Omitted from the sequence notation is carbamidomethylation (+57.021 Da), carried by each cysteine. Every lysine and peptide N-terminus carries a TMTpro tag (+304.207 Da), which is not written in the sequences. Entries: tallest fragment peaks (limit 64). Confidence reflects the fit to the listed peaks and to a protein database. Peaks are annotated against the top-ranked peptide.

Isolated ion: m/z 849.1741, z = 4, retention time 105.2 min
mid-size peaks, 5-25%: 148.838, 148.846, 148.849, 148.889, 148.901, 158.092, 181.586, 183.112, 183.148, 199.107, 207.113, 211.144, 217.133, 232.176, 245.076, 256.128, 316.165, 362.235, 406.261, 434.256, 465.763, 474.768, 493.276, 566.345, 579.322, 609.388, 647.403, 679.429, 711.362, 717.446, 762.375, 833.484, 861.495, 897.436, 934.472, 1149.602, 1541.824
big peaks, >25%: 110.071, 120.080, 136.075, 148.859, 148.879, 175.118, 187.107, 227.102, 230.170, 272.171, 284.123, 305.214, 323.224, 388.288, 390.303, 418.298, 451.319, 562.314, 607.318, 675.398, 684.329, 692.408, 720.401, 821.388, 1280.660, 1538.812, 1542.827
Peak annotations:
175.118 → y(1)
272.171 → y(2)
684.329 → y(6)
821.388 → y(7)
934.472 → y(8)
362.235 → b(1)
493.276 → b(2)
607.318 → b(3)
720.401 → b(4)
833.484 → b(5)
158.092 → y(1)-NH3
579.322 → a(3)
692.408 → a(4)
284.123 → internal GPE
110.071 → imm H
305.214 → intact tag
Ranking:
#1 GMNLLGGDENLGPEVGMQETLLHPGEEPR (confidence 90%)
Formula: C138[13C]7H234N38[15N]2O49S2; Calculated mass: 3392.6665 Da; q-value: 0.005; Protein match: Protein SON (Son, Q9QX47); Location: 1515-1543; Neutral mass: 3392.667 Da

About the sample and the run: The sample is from Mus musculus. Sample conditions: material: chondrocytes; extract: total protein (unenriched); fraction: 09. Peptides were generated by digestion with trypsin. MS instrument: Orbitrap Fusion Lumos.